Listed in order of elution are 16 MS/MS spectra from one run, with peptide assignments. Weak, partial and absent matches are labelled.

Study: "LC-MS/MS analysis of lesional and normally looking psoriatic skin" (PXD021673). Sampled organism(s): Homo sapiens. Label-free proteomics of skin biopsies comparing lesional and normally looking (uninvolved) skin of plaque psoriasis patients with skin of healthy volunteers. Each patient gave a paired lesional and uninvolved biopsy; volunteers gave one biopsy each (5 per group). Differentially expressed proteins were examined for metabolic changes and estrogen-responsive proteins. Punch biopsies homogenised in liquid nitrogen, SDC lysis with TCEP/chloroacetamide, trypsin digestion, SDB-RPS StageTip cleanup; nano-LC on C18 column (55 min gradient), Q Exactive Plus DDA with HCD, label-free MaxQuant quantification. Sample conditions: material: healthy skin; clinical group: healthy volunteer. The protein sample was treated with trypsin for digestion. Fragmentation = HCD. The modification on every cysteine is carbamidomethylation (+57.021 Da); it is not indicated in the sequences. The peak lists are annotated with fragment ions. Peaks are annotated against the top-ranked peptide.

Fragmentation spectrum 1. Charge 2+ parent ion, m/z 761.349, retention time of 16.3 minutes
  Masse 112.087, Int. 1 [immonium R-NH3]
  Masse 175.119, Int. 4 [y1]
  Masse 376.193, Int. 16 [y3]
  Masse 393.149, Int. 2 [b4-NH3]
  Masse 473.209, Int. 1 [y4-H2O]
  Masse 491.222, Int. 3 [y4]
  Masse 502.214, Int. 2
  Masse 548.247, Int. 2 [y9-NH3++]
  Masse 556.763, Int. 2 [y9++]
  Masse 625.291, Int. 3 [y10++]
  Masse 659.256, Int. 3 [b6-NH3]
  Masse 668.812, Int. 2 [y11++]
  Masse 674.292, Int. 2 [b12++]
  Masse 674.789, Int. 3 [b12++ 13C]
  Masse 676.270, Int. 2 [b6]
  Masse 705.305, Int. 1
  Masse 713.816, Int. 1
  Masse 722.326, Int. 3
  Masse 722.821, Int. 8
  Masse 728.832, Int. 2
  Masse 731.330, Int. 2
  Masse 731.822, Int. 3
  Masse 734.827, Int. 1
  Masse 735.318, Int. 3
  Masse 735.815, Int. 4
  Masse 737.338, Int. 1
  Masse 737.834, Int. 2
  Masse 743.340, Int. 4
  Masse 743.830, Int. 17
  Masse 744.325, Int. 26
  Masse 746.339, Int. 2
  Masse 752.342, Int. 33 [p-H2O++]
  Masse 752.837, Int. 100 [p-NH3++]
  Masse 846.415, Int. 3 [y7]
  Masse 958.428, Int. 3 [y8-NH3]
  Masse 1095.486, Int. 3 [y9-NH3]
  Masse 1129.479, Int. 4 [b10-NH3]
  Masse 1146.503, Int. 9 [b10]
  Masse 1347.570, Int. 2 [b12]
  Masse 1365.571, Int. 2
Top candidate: QGSHHEQARDNSR - secure, 99%
Modified residues: none
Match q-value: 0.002
Protein's organism: Homo sapiens

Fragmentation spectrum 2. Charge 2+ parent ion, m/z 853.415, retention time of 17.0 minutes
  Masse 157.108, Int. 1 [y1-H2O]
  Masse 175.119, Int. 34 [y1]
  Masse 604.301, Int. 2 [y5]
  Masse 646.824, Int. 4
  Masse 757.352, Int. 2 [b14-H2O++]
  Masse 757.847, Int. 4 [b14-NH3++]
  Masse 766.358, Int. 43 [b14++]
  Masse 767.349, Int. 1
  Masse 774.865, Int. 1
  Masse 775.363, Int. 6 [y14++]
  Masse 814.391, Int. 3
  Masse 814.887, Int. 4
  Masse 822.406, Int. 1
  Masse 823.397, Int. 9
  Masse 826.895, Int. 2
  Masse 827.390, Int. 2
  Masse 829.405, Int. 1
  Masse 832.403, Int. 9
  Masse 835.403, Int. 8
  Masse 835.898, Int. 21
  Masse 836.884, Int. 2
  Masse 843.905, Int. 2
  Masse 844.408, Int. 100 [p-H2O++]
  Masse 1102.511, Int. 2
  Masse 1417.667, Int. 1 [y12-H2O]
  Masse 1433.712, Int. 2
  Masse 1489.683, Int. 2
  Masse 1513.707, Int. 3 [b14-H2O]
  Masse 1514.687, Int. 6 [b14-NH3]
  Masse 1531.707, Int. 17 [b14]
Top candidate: RGGRQGSHHEQSVDR - uncertain, 60%

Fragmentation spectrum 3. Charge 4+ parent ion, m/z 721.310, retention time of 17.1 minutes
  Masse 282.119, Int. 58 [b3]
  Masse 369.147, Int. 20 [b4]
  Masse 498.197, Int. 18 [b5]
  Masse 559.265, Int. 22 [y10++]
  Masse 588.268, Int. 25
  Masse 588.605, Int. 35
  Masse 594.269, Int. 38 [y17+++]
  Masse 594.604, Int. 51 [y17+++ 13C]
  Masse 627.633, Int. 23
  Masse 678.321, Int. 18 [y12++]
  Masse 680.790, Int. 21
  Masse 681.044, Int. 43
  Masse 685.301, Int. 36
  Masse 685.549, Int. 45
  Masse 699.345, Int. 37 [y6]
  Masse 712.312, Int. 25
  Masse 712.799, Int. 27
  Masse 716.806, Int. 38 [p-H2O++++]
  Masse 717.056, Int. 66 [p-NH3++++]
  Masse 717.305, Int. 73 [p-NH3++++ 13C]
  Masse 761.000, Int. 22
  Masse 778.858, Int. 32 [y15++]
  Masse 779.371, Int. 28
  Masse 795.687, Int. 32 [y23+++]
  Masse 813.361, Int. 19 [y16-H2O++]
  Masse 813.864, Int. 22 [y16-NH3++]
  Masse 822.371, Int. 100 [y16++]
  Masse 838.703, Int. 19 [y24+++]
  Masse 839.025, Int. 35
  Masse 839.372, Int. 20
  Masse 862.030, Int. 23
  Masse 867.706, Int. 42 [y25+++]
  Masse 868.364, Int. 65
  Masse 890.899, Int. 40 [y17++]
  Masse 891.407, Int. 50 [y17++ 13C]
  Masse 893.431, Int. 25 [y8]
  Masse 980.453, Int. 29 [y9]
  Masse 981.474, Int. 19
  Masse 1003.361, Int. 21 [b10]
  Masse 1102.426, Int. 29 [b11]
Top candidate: SGHSESSDSEVHSGGSHTHSGHTHSQAR - probable, 90%
Modified residues: none
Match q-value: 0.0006
Protein's organism: Homo sapiens

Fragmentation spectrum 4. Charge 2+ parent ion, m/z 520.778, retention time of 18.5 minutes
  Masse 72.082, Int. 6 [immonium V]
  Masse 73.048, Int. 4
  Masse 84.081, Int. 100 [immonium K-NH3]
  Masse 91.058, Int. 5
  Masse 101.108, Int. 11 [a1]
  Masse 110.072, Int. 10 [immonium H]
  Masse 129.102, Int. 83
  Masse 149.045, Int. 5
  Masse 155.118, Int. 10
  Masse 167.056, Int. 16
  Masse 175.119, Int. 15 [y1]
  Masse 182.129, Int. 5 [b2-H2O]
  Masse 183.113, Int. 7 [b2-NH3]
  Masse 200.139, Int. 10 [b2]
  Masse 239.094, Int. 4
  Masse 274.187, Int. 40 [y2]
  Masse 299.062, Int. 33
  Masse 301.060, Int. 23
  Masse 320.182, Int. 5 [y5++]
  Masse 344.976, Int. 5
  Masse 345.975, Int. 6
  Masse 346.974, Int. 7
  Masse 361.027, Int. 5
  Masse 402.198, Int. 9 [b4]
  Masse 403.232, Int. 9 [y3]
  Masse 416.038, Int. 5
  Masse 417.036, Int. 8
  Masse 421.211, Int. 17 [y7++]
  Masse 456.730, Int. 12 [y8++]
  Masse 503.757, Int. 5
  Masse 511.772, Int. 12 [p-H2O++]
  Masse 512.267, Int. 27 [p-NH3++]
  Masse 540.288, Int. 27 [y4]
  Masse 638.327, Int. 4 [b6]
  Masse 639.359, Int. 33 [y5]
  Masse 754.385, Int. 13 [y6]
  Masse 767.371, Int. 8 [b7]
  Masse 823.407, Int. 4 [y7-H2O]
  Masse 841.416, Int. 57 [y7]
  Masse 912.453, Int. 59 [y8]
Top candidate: KASDVHEVR - secure, 99%
Modified residues: none
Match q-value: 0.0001
Protein's organism: Homo sapiens

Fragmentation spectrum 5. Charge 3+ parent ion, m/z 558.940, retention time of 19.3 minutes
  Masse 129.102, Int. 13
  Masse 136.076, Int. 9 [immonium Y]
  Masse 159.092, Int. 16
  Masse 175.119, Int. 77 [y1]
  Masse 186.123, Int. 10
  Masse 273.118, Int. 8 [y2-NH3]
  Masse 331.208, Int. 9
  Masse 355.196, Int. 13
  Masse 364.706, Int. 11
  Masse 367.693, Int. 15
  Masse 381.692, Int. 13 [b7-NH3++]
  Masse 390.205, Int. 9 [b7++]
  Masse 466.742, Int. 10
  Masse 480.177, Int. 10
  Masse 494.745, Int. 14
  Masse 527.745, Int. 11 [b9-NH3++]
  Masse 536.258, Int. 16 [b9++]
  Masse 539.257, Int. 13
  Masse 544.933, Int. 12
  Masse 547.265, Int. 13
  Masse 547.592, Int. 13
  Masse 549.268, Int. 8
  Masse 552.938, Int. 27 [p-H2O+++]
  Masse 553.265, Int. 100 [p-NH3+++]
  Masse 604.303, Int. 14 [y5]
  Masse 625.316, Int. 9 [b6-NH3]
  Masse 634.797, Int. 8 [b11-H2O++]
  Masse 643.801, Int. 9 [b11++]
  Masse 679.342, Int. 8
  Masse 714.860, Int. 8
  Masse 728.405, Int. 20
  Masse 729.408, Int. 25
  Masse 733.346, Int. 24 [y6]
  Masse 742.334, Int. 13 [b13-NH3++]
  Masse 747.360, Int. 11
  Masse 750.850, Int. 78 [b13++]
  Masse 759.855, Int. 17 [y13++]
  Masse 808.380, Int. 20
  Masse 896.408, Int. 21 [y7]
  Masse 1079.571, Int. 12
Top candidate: RGRQGSHYEQSVDR - probable, 90%
Modified residues: none
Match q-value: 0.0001
Protein's organism: Homo sapiens

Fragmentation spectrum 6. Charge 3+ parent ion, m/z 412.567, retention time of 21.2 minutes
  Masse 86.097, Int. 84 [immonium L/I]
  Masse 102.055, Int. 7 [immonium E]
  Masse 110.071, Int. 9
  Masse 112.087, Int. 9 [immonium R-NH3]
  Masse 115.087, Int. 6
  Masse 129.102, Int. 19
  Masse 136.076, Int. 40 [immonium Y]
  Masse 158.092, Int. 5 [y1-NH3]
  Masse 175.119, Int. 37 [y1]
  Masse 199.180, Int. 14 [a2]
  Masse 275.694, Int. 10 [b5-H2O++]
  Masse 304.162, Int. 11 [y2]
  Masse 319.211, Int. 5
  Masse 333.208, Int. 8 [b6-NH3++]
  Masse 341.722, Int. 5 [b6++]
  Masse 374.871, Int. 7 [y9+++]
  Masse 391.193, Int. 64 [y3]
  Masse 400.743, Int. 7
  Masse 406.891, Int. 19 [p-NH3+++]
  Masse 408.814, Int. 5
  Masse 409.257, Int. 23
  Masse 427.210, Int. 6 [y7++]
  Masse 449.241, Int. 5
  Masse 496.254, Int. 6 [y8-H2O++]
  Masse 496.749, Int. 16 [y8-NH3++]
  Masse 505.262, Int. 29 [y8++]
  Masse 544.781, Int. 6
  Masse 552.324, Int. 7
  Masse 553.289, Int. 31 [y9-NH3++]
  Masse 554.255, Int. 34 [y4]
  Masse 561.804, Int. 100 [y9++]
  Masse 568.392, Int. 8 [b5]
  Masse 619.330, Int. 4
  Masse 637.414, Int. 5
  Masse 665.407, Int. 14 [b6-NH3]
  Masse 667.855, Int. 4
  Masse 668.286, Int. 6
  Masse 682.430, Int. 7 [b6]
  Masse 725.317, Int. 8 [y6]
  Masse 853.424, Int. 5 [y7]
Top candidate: LLRKGNYSER - secure, 99%
Modified residues: none
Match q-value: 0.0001

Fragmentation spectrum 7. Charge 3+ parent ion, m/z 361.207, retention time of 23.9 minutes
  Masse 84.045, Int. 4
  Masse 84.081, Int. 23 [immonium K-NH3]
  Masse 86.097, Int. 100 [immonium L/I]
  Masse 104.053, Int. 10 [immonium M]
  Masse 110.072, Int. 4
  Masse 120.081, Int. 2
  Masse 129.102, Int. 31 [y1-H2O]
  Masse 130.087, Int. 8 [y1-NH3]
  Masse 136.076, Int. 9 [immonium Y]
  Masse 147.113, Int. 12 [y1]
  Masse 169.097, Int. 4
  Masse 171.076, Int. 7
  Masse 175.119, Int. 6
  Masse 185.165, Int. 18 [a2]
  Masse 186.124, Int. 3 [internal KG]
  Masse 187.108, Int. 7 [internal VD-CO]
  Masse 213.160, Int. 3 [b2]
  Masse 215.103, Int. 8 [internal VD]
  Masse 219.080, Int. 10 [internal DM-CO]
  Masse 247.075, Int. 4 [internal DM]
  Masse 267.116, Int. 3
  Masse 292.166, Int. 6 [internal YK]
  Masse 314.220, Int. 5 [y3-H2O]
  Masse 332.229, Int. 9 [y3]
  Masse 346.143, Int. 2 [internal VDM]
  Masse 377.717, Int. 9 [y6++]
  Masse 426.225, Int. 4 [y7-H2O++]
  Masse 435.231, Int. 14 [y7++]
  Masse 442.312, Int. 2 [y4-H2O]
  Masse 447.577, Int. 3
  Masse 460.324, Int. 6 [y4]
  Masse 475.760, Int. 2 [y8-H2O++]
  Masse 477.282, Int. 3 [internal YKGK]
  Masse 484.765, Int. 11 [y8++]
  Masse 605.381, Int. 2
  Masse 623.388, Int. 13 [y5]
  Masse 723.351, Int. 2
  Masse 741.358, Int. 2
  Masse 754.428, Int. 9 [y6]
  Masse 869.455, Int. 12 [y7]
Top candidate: IVDMYKGKK - secure, 99%
Modified residues: none
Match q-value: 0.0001
Protein's organism: Homo sapiens

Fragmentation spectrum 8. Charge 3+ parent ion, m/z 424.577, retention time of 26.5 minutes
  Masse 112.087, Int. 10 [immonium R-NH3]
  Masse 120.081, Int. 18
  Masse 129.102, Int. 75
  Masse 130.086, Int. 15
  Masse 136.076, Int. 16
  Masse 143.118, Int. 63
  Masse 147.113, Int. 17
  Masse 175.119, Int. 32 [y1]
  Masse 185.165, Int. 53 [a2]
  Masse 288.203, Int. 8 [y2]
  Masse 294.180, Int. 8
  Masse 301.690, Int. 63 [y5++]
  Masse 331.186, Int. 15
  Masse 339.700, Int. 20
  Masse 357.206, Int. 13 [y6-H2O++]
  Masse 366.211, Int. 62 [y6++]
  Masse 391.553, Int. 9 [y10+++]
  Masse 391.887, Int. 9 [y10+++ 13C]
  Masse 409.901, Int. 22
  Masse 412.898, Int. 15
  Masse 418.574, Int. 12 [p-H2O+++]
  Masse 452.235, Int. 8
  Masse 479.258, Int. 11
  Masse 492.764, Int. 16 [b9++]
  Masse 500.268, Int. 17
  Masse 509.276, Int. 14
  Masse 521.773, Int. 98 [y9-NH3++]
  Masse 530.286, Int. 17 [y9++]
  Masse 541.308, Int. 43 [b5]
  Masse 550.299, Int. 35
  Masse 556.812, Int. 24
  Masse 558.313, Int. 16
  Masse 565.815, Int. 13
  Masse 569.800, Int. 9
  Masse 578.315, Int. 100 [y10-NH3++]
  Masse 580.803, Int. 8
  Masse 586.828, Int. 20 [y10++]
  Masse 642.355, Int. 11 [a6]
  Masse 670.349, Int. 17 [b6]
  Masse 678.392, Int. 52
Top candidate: VLGRDETGRLR - secure, 98%
Modified residues: none
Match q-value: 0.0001
Protein's organism: Homo sapiens

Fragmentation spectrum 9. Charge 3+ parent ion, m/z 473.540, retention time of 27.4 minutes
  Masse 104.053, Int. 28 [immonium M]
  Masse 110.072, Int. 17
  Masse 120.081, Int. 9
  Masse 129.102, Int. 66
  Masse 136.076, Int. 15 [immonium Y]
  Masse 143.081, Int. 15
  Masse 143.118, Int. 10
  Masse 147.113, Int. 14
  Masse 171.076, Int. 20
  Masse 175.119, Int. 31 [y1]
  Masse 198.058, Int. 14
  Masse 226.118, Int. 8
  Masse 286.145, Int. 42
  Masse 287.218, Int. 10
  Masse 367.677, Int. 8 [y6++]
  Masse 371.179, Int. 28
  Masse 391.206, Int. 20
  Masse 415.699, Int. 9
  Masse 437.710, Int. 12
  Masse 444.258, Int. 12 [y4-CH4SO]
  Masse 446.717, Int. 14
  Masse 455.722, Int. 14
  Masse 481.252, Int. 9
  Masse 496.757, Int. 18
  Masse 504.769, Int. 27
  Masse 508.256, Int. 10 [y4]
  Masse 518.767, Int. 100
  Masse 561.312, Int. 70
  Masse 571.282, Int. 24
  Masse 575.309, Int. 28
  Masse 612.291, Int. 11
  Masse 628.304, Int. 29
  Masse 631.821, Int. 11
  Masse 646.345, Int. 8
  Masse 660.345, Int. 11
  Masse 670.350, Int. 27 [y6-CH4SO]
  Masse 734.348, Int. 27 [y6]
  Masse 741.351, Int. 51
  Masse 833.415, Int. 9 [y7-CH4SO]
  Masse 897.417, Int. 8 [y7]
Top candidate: MM(ox)DKYPEM(ox)VSR - uncertain, 55%; or M(ox)MDKYPEM(ox)VSR - outside chance, 35%
Protein's organism: Homo sapiens

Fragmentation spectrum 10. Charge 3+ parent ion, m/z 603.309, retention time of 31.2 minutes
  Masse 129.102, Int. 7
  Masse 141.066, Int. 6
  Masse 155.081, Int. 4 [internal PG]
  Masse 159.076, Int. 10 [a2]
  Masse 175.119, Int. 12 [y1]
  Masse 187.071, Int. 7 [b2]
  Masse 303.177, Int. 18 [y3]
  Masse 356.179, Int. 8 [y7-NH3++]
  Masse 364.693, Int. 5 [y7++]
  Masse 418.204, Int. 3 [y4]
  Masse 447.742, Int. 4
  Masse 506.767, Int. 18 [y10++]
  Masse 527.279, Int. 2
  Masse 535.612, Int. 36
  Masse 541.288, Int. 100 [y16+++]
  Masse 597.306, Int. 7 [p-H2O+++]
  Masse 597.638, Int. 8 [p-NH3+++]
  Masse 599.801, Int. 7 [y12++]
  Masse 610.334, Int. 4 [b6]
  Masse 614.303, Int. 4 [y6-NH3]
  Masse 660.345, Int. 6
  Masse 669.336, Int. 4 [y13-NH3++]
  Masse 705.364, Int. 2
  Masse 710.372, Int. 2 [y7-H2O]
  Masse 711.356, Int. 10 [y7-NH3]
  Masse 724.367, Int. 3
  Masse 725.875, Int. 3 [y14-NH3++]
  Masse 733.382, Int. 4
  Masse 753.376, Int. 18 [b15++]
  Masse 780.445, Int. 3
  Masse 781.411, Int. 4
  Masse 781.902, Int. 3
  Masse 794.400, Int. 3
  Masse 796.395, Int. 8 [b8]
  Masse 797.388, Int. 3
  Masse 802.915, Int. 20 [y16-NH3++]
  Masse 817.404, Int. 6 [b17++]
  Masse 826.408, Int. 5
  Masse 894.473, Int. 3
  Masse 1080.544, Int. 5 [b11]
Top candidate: GEPGLRGEIGNPGRDGAR - probable, 90%
Modified residues: none
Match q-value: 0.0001
Protein's organism: Homo sapiens

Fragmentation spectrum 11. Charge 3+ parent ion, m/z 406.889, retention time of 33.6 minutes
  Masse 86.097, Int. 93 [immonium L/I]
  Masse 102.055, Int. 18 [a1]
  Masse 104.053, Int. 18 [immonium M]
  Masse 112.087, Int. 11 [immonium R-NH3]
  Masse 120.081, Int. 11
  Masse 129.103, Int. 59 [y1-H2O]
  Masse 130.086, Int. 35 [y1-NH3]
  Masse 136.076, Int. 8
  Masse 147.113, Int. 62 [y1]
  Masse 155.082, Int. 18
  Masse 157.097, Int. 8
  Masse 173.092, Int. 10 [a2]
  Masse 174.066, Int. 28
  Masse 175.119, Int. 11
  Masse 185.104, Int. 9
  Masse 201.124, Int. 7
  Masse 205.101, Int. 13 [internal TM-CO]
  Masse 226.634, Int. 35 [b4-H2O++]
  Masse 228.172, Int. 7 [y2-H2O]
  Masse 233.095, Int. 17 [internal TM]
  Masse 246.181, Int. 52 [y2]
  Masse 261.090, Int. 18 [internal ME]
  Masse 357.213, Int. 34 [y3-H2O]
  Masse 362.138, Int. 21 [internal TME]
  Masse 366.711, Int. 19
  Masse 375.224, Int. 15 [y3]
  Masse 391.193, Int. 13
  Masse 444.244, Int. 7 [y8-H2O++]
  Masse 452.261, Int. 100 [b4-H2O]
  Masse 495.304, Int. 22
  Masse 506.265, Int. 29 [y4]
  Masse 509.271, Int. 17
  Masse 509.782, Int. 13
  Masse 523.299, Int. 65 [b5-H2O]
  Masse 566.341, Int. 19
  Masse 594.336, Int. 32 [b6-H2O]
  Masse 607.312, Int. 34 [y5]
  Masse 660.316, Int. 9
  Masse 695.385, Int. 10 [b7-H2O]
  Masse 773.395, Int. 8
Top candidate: EALRAATMEVK - secure, 99%
Modified residues: none
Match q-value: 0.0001
Protein's organism: Homo sapiens

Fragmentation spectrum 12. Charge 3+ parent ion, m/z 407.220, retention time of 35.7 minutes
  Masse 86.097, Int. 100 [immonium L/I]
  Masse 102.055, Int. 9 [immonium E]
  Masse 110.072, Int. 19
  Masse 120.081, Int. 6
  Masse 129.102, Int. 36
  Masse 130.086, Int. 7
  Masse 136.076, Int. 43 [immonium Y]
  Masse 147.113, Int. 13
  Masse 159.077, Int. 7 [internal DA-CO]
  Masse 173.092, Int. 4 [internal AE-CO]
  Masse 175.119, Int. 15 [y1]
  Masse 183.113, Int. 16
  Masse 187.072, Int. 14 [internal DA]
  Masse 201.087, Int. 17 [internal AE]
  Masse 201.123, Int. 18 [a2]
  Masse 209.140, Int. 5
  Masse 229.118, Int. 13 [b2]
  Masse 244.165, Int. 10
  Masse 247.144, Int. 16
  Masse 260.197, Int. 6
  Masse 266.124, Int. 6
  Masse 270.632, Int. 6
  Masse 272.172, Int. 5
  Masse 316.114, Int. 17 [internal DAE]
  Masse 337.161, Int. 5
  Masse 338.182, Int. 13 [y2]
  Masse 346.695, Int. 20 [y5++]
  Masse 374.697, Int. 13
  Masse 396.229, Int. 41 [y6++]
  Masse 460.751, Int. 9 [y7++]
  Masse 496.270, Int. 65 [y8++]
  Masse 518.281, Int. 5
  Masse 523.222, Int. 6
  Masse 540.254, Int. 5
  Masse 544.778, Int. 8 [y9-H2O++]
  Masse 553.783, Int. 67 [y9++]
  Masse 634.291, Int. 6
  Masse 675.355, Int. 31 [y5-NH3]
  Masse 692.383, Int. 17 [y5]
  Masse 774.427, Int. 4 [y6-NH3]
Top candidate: LDAEVPTRYR - secure, 99%
Modified residues: none
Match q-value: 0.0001
Protein's organism: Homo sapiens

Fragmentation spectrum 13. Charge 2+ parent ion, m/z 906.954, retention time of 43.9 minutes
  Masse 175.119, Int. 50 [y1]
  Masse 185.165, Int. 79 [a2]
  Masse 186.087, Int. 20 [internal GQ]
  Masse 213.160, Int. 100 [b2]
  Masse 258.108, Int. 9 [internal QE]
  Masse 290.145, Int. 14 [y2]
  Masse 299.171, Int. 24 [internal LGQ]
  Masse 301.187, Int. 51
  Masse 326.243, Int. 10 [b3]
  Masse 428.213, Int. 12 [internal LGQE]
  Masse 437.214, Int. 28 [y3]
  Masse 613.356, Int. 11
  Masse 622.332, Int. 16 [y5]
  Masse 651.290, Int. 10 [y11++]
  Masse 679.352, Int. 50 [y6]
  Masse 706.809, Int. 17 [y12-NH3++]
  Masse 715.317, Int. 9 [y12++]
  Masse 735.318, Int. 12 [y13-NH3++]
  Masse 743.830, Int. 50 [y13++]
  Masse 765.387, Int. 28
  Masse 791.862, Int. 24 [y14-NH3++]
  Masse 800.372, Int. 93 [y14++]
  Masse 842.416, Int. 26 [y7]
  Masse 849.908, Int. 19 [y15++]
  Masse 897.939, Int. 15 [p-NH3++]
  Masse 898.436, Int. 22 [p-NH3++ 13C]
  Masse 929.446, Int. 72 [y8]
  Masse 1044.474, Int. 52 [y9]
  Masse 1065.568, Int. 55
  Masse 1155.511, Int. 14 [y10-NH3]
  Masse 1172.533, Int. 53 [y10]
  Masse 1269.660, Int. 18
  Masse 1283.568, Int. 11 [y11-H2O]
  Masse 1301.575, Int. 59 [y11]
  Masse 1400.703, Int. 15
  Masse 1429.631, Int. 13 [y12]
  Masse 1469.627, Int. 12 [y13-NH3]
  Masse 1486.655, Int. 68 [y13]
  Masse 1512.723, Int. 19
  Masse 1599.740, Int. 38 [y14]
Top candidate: IVLGQEQDSYGGKFDR at M+1 - probable, 90%
Modified residues: none

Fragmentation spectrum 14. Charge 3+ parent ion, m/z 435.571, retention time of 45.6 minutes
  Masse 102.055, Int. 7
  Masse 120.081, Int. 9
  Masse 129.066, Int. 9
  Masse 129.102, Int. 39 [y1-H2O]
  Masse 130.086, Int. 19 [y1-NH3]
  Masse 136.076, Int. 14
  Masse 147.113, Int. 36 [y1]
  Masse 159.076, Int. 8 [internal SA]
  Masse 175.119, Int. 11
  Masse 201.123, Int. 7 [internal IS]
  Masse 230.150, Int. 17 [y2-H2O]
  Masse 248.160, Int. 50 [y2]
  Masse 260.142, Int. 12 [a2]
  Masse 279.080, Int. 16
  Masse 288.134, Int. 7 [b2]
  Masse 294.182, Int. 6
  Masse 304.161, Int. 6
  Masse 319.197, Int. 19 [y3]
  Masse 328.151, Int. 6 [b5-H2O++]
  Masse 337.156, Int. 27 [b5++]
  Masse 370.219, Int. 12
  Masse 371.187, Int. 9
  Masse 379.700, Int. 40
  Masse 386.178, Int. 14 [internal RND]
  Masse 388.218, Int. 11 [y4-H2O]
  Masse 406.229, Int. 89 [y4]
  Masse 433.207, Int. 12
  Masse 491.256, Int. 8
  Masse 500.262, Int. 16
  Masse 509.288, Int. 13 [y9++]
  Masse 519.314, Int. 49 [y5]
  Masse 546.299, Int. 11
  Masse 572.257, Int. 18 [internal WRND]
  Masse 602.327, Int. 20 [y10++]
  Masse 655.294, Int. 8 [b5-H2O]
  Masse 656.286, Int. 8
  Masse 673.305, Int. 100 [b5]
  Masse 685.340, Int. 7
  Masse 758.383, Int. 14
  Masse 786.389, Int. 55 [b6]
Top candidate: TWRNDLISATK - secure, 99%
Modified residues: none
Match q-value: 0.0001
Protein's organism: Homo sapiens

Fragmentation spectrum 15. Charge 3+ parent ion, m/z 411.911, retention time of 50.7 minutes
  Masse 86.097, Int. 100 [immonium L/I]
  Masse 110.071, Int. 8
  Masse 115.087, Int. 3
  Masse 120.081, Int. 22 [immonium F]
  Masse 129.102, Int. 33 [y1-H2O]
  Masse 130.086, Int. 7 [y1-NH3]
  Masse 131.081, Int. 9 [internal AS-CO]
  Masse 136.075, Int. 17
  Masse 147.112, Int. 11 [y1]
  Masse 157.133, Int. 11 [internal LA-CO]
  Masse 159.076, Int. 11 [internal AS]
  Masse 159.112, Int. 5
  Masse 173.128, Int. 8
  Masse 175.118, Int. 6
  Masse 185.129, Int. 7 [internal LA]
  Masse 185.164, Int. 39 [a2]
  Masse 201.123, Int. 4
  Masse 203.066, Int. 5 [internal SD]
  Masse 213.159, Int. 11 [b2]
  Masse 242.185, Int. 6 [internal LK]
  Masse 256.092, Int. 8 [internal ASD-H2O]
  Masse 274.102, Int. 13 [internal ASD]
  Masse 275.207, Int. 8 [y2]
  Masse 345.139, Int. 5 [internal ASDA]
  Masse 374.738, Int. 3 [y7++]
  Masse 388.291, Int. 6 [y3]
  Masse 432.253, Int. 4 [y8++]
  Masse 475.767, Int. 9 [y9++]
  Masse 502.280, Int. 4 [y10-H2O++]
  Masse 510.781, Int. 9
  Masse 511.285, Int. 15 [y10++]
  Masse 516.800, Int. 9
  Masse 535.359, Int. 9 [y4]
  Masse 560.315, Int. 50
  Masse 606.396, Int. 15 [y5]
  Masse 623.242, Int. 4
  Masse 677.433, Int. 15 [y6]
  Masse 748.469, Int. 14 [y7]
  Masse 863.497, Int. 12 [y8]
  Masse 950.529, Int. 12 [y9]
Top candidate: VLASDAAAFLKK - secure, 99%
Modified residues: none
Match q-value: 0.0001
Protein's organism: Homo sapiens

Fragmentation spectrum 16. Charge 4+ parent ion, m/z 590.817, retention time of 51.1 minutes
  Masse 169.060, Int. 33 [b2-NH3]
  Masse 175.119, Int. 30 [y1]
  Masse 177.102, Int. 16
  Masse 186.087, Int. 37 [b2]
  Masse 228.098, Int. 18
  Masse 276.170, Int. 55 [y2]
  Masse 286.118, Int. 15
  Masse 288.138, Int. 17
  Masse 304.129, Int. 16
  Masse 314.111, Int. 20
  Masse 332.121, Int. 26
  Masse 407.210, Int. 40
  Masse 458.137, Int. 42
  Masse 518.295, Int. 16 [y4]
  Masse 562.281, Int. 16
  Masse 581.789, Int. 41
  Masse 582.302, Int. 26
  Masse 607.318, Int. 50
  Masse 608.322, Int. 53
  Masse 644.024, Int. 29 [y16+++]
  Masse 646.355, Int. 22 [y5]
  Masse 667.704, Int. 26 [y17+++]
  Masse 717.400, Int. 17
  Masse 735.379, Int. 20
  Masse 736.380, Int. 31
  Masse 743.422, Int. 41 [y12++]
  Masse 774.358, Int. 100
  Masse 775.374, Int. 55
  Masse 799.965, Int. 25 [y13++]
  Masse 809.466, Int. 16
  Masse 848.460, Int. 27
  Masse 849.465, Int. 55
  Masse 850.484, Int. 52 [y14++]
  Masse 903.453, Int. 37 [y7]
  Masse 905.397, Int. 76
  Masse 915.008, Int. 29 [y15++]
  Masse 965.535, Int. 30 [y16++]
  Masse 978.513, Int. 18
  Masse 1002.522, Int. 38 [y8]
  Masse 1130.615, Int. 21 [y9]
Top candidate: ANSSATETINKLKVQEQELTR - secure, 99%
Modified residues: none
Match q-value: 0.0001
Protein's organism: Homo sapiens